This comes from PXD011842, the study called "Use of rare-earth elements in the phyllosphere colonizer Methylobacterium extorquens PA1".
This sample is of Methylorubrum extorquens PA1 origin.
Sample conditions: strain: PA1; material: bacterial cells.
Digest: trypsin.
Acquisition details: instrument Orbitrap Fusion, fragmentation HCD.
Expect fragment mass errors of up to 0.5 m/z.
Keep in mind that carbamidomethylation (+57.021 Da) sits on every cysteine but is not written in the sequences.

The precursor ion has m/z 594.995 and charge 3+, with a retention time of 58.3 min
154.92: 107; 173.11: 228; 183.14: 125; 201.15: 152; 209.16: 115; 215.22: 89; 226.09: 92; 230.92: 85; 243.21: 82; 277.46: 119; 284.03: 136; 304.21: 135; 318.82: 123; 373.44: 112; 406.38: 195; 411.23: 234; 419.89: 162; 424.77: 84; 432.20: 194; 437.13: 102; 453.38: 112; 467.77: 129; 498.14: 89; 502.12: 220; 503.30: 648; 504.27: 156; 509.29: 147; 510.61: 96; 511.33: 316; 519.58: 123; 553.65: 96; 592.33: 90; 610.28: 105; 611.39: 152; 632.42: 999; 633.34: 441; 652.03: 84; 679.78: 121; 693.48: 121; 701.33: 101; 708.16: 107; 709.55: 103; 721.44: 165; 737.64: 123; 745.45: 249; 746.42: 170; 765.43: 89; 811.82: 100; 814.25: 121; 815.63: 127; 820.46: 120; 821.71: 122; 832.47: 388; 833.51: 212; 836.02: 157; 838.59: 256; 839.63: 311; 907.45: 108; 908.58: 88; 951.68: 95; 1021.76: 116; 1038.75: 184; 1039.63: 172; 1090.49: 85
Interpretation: LDARPIATLSLEAQER (near certain, 99%)
PTMs: none; Molecular formula: C76H131N23O26; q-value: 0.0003; From protein: RNA polymerase-binding transcription factor DksA (dksA, A0A1S1P8R3); Neutral mass: 1781.963 Da; Stretches of unproven order: L1-P5, I6-A7, E15-R16
Annotation:
304.21,y2
432.20,y3
503.30,y4
632.42,y5
745.45,y6
373.44,y6++
832.47,y7
277.46,b5++
737.64,b7
838.59,b8
419.89,b8++
951.68,b9
1038.75,b10
201.15,a2
504.27,y4 M+1
633.34,y5 M+1
833.51,y7 M+1